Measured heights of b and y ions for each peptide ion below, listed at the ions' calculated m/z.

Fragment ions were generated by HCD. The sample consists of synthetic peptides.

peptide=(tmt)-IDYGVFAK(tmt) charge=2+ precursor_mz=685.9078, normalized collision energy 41
343.254 29 b1
376.276 38 y1
447.313 31 y2
457.271 6 y6²⁺
458.281 100 b2
594.381 36 y3
621.345 19 b3
678.366 56 b4
693.450 7 y4
750.471 18 y5
777.434 28 b5
913.534 16 y6
924.503 14 b6
995.540 6 b7
1028.561 9 y7

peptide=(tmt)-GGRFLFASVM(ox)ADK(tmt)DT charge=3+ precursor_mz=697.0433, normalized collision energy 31
120.066 7 y1
250.661 21 b3²⁺
454.271 19 b6²⁺
463.229 12 y6²⁺
489.790 26 b7²⁺
533.306 79 b8²⁺
582.840 88 b9²⁺
592.350 100 y3
656.358 43 b10²⁺
691.876 29 b11²⁺
707.377 60 y4
749.390 81 b12²⁺
778.414 86 y5
925.450 38 y6
978.572 12 b7
1065.604 19 b8
1111.550 17 y8
1164.673 10 b9
1182.587 12 y9

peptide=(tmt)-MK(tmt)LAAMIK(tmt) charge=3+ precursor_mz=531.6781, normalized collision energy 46
359.738 48 b2²⁺
361.211 44 b1
376.276 100 y1
416.280 55 b3²⁺
451.799 92 b4²⁺
487.317 85 b5²⁺
489.360 39 y2
552.837 23 b6²⁺
616.912 10 y7²⁺
620.400 40 y3
691.437 43 y4
718.469 49 b2
762.474 34 y5
831.553 21 b3
875.559 22 y6
902.590 24 b4
973.627 29 b5
1104.667 11 b6

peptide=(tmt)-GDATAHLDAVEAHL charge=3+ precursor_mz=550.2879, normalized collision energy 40
269.161 39 y2
287.192 1 b1
340.198 11 y3
391.703 45 b6²⁺
402.219 16 b2
448.245 10 b7²⁺
469.241 4 y4
473.256 12 b3
502.762 1 y9²⁺
505.759 100 b8²⁺
541.277 57 b9²⁺
568.309 4 y5
574.303 41 b4
590.812 10 b10²⁺
639.346 3 y6
645.341 79 b5
655.333 9 b11²⁺
690.852 2 b12²⁺
754.373 7 y7
782.399 6 b6
867.457 2 y8

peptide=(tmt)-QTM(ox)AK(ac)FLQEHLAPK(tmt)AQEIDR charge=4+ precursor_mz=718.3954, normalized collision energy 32
120.081 33 imm F
175.119 56 y1
358.229 7 b1
403.230 10 y3
424.231 52 b5²⁺
459.276 3 b2
497.765 17 b6²⁺
502.958 36 y11³⁺
545.972 4 y12³⁺
554.307 7 b7²⁺
588.658 9 y13³⁺
593.343 70 y8²⁺
606.312 7 b3
618.336 5 b8²⁺
626.353 18 y14³⁺
628.862 100 y9²⁺
675.376 16 y15³⁺
677.349 12 b4
682.858 6 b9²⁺
685.404 85 y10²⁺
731.368 4 y6
751.387 24 b10²⁺
753.933 99 y11²⁺
807.929 10 b11²⁺
818.454 54 y12²⁺
823.451 9 b17³⁺
843.448 18 b12²⁺
847.455 38 b5
882.484 48 y13²⁺
899.488 22 b19³⁺
939.026 27 y14²⁺
994.523 25 b6
1012.560 22 y15²⁺
1107.607 11 b7
1185.679 8 y8
1256.716 6 y9

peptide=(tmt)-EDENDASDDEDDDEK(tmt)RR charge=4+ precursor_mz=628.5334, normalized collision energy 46
175.119 49 y1
273.178 6 y4³⁺
311.521 5 y5³⁺
331.220 18 y2
344.743 6 y3²⁺
349.863 5 y6³⁺
359.213 24 b1
388.205 2 y7³⁺
409.264 12 y4²⁺
431.220 2 y8³⁺
466.777 15 y5²⁺
469.562 1 y9³⁺
474.240 100 b2
524.291 10 y6²⁺
536.915 1 y11³⁺
581.804 3 y7²⁺
603.282 60 b3
646.326 6 y8²⁺
703.839 5 y9²⁺
717.325 33 b4
718.307 9 y16³⁺
761.353 4 y10²⁺
804.869 3 y11²⁺
832.352 51 b5
840.387 1 y12²⁺
903.389 2 b6
1105.448 1 b8

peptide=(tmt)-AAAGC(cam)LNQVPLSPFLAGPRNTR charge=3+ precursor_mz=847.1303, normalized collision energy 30
175.119 30 y1
276.167 4 y2
301.207 27 b1
322.185 5 y5²⁺
350.696 6 y6²⁺
372.244 23 b2
386.215 5 y7²⁺
390.210 8 y3
442.757 5 y8²⁺
443.282 20 b3
500.303 12 b4
564.817 21 y10²⁺
608.333 16 y11²⁺
660.334 67 b5
713.402 100 y13²⁺
762.936 22 y14²⁺
773.418 47 b6
826.965 15 y15²⁺
883.987 11 y16²⁺
887.461 41 b7
940.529 13 y17²⁺
1015.519 65 b8
1020.544 8 y18²⁺
1049.055 31 y19²⁺
1075.591 10 b19²⁺
1084.573 37 y20²⁺
1114.588 80 b9
1120.092 51 y21²⁺
1128.627 28 y10
1183.136 31 b21²⁺
1215.659 12 y11
1324.724 6 b11
1425.796 55 y13

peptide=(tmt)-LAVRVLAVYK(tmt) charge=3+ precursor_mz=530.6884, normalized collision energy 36
270.173 4 y2²⁺
319.707 3 y3²⁺
335.234 51 b4²⁺
343.254 19 b1
376.276 62 y1
384.768 7 b5²⁺
411.768 2 y5²⁺
414.291 22 b2
441.310 12 b6²⁺
476.829 16 b7²⁺
513.360 22 b3
526.363 19 b8²⁺
539.339 100 y2
588.887 6 y8²⁺
607.895 16 b9²⁺
624.406 38 y9²⁺
638.407 55 y3
669.461 2 b4
709.445 78 y4
822.529 27 y5
881.613 4 b6
921.597 19 y6
952.651 6 b7
1051.719 12 b8
1214.782 6 b9

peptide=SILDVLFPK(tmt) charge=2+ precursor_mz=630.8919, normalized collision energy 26
201.123 5 b2
376.276 5 y1
429.234 8 b4
473.328 100 y2
528.303 21 b5
620.397 62 y3
641.387 7 b6
733.481 42 y4
788.455 6 b7
832.549 6 y5
947.576 8 y6

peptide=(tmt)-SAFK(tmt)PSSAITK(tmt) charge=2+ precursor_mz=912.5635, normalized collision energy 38
317.202 18 b1
376.276 41 y1
388.239 25 b2
477.323 44 y2
535.308 28 b3
538.829 2 b6²⁺
582.345 5 b7²⁺
590.407 13 y3
617.863 14 b8²⁺
645.413 13 y8²⁺
661.445 9 y4
674.405 6 b9²⁺
718.948 9 y9²⁺
724.929 6 b10²⁺
748.477 10 y5
754.466 10 y10²⁺
835.509 10 y6
892.566 72 b4
932.561 100 y7
1076.651 4 b6
1163.682 8 b7
1234.720 11 b8
1289.819 6 y8
1347.804 9 b9
1436.888 4 y9
1448.851 4 b10
1507.925 4 y10